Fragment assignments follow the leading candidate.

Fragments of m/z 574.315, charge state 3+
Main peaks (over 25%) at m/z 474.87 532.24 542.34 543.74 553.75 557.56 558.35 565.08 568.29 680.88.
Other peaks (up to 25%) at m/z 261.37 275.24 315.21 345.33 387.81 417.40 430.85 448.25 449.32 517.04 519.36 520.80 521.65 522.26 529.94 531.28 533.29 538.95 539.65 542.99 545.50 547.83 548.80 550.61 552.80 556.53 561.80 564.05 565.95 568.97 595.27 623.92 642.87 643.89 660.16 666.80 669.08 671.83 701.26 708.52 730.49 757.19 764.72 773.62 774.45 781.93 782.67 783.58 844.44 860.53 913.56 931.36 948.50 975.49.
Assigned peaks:
* 275.24 = b2 2+
* 430.85 = y8 2+
* 522.26 = b8-H2O 2+
* 531.28 = b8 2+ or b2-H2O
* 532.24 = y5
* 533.29 = y5 isotope
* 568.29 = parent-H2O 3+
* 595.27 = b9 2+
* 623.92 = b10 2+
* 660.16 = y6
* 680.88 = b11 2+
* 730.49 = b12 2+
* 844.44 = b6-NH3
* 860.53 = y8
* 948.50 = b7
Candidate sequences:
1. (+229.16)-RYPAGSSLQGNVSR (0.99)
Backbone bonds with an ion: 8 of 13
Stretches of unproven order: R1-Y2, P3-S6, S13-R14

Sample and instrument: The origin of the sample is Paratrimastix pyriformis. Conditions of this sample: material: cells; tmt channels: differential centrifugation subcellular fractions (LOPIT). Enzymatic digestion was performed using trypsin. Instrument: Orbitrap Fusion; fragmentation: CID. Low-resolution MS/MS; allow 0.5 m/z on fragment masses.